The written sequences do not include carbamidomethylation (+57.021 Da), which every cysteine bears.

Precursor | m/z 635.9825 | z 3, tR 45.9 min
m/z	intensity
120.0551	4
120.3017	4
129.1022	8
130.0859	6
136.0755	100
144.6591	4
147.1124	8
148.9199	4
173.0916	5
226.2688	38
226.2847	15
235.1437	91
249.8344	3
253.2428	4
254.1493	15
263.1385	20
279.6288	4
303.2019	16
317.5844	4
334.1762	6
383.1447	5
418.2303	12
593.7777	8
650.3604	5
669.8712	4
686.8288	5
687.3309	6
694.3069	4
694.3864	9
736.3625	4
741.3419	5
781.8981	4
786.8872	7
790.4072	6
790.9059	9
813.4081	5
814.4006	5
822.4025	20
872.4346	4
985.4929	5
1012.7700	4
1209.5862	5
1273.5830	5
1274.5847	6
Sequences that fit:
1. YVATVVSHVQQM[+15.9949]EN[+0.9840]GVK, secure, 99%
Backbone bonds with an ion: 10 of 16
Ion assignments:
136.0755	Y immonium
235.1437	a2
263.1385	b2
822.4025	y15++
303.2019	y3
418.2303	y4
790.9059	y15-CH4SO++ isotope
129.1022	y1-H2O
593.7777	y10++
147.1124	y1
786.8872	y14++
1274.5847	y11 isotope
130.0859	y1-NH3
790.4072	y15-CH4SO++
334.1762	b3
687.3309	y12++ isotope
686.8288	y12++
985.4929	y9-CH4SO
1209.5862	y11-CH4SO
173.0916	int(AT)
1273.5830	y11
736.3625	y13++
694.3069	y6

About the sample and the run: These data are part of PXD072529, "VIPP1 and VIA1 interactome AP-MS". Species listed for the study: Synechocystis sp. PCC 6803 and Chlamydomonas reinhardtii. Experimental condition: extract: co-immunoprecipitation eluate, in-gel trypsin digest. Proteins were cut into peptides with trypsin. The spectra were recorded with HCD fragmentation.